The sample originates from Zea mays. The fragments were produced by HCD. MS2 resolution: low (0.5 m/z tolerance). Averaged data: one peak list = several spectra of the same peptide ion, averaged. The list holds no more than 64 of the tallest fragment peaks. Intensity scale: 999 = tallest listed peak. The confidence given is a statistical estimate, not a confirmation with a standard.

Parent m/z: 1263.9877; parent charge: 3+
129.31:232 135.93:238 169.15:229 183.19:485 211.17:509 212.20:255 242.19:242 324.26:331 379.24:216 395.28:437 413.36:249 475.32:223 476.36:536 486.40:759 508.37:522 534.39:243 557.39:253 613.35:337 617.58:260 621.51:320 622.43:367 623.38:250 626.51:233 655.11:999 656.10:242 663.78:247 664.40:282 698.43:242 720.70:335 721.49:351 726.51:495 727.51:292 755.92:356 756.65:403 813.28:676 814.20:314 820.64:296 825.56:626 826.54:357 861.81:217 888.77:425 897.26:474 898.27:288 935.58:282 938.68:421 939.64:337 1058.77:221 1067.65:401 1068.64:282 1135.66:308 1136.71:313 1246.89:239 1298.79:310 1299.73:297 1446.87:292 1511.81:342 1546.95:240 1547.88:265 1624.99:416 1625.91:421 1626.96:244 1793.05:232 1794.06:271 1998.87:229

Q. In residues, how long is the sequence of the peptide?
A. Residues: 34.

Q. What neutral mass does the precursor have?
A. With 1.00728 as the proton mass, (m/z − 1.00728) × 3 = 3788.941 Da.

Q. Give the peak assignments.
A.
y1-H2O	129.31
b7²⁺	413.36
y4	475.32
b4	476.36
b9²⁺	534.39
b5	613.35
y5	622.43
b11-H2O²⁺	626.51
b12²⁺	663.78
a6	698.43
b13²⁺	720.70
y6	721.49
b6	726.51
b6+i	727.51
b14²⁺	755.92
b15²⁺	813.28
y7	820.64
b7	825.56
b7+i	826.54
b16²⁺	861.81
b17²⁺	897.26
y8	935.58
b8	938.68
b20²⁺	1058.77
b9	1067.65
b9+i	1068.64
y10	1135.66
b23²⁺	1246.89
y11	1298.79
y11+i	1299.73
y13	1546.95
y13+i	1547.88
b15	1624.99
b15+i	1625.91
b17	1793.05
b17+i	1794.06

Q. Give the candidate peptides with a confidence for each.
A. GRFDHIVIETTGLANPAPIIQTFYAEDVVFNDVK
Chance of being right: 99%

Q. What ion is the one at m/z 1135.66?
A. Identity of m/z 1135.66: y10 - the last 10 residues (AEDVVFNDVK), charge 1+.

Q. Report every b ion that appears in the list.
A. b4, b5, b6, b7, b8, b9, b12, b13, b14, b15, b16, b17, b20 and b23.

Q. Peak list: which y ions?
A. y4, y5, y6, y7, y8, y10, y11 and y13.